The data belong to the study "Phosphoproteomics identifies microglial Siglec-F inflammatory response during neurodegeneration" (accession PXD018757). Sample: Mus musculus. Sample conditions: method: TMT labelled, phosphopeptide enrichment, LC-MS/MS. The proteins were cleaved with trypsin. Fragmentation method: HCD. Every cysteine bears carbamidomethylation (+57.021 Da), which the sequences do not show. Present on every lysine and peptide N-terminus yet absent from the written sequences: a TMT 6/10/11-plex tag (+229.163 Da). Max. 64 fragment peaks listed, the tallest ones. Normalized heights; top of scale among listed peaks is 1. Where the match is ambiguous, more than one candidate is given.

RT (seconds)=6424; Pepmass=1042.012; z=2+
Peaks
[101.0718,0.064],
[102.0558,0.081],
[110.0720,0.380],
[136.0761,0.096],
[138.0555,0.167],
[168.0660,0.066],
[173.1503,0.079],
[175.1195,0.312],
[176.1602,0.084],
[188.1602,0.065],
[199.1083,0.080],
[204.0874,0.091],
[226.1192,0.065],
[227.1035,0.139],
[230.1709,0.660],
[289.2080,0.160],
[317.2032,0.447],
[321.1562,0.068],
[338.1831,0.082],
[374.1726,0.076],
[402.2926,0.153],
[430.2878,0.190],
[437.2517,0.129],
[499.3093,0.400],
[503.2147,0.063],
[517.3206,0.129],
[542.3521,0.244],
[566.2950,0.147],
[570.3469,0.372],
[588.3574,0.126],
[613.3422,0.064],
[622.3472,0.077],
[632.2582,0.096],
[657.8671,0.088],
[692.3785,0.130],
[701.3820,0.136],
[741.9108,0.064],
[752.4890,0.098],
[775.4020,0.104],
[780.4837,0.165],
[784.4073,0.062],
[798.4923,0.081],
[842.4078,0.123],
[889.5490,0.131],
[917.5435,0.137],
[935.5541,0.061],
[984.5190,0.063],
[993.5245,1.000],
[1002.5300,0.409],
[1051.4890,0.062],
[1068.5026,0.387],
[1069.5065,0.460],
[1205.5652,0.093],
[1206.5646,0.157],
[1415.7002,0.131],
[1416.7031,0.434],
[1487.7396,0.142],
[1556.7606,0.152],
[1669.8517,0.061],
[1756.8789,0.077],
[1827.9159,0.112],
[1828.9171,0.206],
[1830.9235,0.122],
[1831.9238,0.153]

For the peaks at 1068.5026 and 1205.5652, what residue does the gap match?
The two peaks differ by 137.0626; this matches histidine (H), residue mass 137.0589.

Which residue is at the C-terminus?
Arginine (R).

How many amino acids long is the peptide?
Residues: 15.

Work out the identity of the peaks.
175.1195 is y1; 338.1831 is y2; 437.2517 is y3; 566.2950 is y4; 842.4078 is y6; 1068.5026 is y8; 1205.5652 is y9; 1415.7002 is y11; 317.2032 is b1; 430.2878 is b2; 321.1562 is y2-NH3; 499.3093 is b3-H3PO4; 570.3469 is b4-H3PO4; 780.4837 is b6-H3PO4; 917.5435 is b7-H3PO4; 289.2080 is a1; 402.2926 is a2; 374.1726 is int. PEF; 503.2147 is int. PEFE; 632.2582 is int. PEFEE; 102.0558 is imm(E); 110.0720 is imm(H); 136.0761 is imm(Y); 230.1709 is tag ion; 1069.5065 is y8 iso1

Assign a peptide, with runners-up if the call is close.
SLS(+79.97)APLHPEFEEVYR
How sure: 99%